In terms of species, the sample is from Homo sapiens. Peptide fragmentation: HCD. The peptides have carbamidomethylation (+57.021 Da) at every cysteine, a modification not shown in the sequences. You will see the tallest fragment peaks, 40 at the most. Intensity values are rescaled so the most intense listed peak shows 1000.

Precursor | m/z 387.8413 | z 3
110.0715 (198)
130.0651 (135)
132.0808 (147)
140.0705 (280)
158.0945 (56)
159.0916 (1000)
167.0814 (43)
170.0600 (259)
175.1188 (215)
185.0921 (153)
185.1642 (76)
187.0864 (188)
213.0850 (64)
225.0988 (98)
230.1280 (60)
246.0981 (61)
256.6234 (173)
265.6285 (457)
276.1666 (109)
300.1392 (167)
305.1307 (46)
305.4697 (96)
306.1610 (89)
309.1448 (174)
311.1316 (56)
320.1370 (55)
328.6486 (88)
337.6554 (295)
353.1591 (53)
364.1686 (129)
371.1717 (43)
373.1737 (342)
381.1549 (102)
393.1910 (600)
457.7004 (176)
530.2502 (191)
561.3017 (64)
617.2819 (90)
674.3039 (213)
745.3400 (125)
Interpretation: Q(+0.98)TWAGSHSMR
Est. probability: 99%
Elemental formula: C48H72N16O16S
Calculated mass: 1160.5033 Da
Precursor mass error: -1.0 ppm
Bond coverage: 7 of 9
Species: Homo sapiens
Observed mass: 1160.502 Da
Residues the ladder does not order: Q1-W3
Marked peaks:
110.07: immonium H
158.09: y1-NH3
159.09: immonium W
175.12: y1
213.09: b2-H2O
225.10: int(SH)
256.62: y4-H2O++
265.63: y4++
300.14: y5-H2O++
306.16: y2
309.14: y5++
328.65: y6-H2O++
337.66: y6++
353.16: int(AGSH)
364.17: y7-H2O++
373.17: y7++
393.19: y3
457.70: y8-NH3++
530.25: y4
617.28: y5
674.30: y6
745.34: y7